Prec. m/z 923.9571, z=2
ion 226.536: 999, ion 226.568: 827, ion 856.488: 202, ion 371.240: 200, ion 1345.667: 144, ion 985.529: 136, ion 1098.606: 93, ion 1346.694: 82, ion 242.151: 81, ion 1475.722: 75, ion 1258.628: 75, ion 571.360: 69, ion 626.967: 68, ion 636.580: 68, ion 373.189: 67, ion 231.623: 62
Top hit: ALGMESC[+57.0215]LEGIDSIPVR [99%]
PTMs: carbamidomethylation on C7; Chemical formula: C77H131N21O27S2; Precursor error: +1.7 ppm; Share of listed intensity explained: 33%; Bond coverage: 9 of 16; Protein match: Squalene monooxygenase (FOMPIDRAFT_1152955, S8EYN8); Precursor neutral mass: 1845.900 Da; Residues whose order the peaks leave open: A1-G3, G10-D12, S13-I14, P15-R17
Ion assignments: y3 = 371.240; y5 = 571.360; y8 = 856.488; y9 = 985.529; y10 = 1098.606; y11 = 1258.628; y12 = 1345.667; b3 = 242.151; b4 = 373.189

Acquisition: The sample comes from Fomitopsis pinicola. Enzymatic digestion was performed using trypsin. Spectra from Orbitrap Exploris 480.